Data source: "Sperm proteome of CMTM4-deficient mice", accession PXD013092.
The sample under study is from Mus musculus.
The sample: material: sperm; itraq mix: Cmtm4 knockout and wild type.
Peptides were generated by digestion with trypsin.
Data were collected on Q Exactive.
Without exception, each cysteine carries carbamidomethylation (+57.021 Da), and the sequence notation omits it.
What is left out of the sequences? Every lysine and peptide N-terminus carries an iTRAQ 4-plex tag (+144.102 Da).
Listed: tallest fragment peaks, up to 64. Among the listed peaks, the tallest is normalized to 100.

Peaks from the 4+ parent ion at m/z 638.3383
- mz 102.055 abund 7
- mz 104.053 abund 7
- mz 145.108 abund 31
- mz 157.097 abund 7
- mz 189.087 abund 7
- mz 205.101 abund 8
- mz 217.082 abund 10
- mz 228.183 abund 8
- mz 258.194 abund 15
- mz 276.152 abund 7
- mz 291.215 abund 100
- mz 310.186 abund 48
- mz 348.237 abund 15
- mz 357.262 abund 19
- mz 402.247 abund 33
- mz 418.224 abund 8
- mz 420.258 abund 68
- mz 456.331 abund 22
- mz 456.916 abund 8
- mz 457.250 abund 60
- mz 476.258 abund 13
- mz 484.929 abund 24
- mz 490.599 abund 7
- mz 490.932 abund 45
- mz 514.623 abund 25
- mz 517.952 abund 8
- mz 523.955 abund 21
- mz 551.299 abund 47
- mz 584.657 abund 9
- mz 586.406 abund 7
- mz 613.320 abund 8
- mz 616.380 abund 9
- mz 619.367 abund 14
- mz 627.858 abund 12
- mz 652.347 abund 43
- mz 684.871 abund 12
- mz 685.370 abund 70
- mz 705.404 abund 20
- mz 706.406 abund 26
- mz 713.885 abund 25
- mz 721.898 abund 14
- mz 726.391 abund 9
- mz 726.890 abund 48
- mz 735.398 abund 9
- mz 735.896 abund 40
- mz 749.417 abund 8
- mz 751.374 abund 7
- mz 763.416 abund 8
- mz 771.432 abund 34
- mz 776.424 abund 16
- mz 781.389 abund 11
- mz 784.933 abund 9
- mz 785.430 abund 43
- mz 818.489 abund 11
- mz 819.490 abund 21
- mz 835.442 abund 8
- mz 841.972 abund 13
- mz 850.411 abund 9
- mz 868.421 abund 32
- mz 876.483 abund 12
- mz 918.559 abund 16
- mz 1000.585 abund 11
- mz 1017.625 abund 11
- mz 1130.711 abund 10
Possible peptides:
* SKDSEFKDTVISETMEK | almost certain, 99%
Modified residues: only the fixed ones
Calculated mass: 2549.3382 Da
Error: -5.5 ppm
Share of listed intensity explained: 66%
Cleavages seen: 13 of 16
Protein match: Golgi-associated RAB2B interactor protein 3 (Garin3, Q5STT6)
Taxon: Mus musculus
Precursor neutral mass: 2549.324 Da
Matched peaks:
ion	m/z
imm(E)	102.06
imm(M)	104.05
intact tag	145.11
internal-SE-CO	189.09
internal-SE	217.08
y3^2	276.15
y1	291.22
b3^2	310.19
y2-H2O	402.25
b5^2	418.22
y2	420.26
b8^3	457.25
b9^3	490.93
b10^3	523.96
y3	551.30
b3	619.37
b7^2	627.86
y4	652.35
b8^2	685.37
b9-H2O^2	726.89
b9^2	735.90
b10-H2O^2	776.42
y5	781.39
y11^2	784.93
b10^2	785.43
b5	835.44
b11^2	841.97
y6-H2O	850.41
y6	868.42
b12-H2O^2	876.48